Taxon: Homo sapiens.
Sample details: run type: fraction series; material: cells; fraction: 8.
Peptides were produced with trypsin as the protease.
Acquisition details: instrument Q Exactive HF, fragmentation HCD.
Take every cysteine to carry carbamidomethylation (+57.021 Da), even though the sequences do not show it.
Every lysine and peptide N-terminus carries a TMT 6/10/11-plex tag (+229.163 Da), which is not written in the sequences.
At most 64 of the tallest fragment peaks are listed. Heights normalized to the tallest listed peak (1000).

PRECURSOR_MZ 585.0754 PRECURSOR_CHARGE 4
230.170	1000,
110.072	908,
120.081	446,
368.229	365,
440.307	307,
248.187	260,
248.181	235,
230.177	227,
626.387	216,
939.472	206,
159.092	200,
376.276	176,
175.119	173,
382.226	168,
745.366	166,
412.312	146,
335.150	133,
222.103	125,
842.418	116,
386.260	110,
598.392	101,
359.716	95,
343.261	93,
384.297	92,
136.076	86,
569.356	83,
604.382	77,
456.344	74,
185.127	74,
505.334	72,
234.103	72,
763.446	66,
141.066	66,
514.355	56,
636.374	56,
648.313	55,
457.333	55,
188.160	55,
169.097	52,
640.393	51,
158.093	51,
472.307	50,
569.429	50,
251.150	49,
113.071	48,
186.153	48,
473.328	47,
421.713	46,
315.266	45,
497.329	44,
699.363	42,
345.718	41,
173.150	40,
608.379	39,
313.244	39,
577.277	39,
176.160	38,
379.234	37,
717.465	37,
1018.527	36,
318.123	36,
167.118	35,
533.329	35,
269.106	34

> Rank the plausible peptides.
PLWHMFKPPPALECR (high)

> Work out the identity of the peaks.
230.17: tag ion
110.07: immonium H
120.08: immonium F
440.31: b2+
626.39: b3+
939.47: y8+
159.09: immonium W
175.12: y1+
382.23: b4++
745.37: y6+
412.31: a2+
335.15: y2+
842.42: y7+
598.39: a3+
185.13: int(AL)
505.33: int(FK)
763.45: b4+
636.37: int(MFK)
648.31: y5+
169.10: int(PA)
158.09: y1-NH3+
421.71: y7++
608.38: b3-H2O+
577.28: y4+
379.23: int(PPAL)
318.12: y2-NH3+
269.11: int(HM)